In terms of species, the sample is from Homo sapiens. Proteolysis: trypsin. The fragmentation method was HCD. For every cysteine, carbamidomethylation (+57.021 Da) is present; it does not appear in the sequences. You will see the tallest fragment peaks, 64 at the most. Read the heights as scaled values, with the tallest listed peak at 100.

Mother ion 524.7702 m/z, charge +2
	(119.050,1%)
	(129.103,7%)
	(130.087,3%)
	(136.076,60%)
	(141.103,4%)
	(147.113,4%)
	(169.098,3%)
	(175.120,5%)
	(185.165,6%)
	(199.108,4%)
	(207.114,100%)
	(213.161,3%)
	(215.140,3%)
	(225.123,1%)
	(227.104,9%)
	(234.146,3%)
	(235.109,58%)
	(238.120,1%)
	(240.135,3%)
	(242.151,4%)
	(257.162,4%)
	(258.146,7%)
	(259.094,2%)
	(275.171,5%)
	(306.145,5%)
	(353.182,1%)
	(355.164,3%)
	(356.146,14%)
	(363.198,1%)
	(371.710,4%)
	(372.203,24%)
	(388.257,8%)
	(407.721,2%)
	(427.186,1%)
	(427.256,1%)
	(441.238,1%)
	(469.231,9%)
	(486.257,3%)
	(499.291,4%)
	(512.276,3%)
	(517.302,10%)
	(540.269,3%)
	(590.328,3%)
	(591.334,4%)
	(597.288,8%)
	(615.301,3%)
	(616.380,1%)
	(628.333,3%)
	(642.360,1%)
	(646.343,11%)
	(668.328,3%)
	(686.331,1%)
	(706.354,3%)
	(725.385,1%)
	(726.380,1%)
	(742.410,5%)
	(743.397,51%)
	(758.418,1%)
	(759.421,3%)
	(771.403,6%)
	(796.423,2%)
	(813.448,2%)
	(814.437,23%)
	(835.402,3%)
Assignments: y1-H2O 129.103, y1-NH3 130.087, imm Y 136.076, int(AP-CO) 141.103, y1 147.113, int(AP) 169.098, int(PE-CO) 199.108, a2 207.114, int(PE) 227.104, b2 235.109, int(LQ) 242.151, y2-H2O 257.162, y2-NH3 258.146, int(EQ(+0.98)) 259.094, y2 275.171, b3 306.145, int(PEQ(+0.98)) 356.146, y6-H2O^2 363.198, y6^2 372.203, y3 388.257, y7^2 407.721, int(APEQ(+0.98)) 427.186, int(PEQ(+0.98)L) 469.231, y4-H2O 499.291, y4 517.302, int(PEQ(+0.98)LQ) 597.288, y5-H2O 628.333, y5 646.343, y6-H2O 725.385, y6 743.397, y7-H2O 796.423, y7 814.437
First choice: AYAPEQ(+0.98)LQK
Confidence in the match: 99%
Modifications: deamidation on Q6
Error: +2.1 ppm
Bond coverage: 7 of 8
Source protein: DNA polymerase alpha catalytic subunit (POLA1, P09884)
Residues: 1192-1200
Neutral mass: 1047.526 Da
Order not fixed by the main ion series: A1-Y2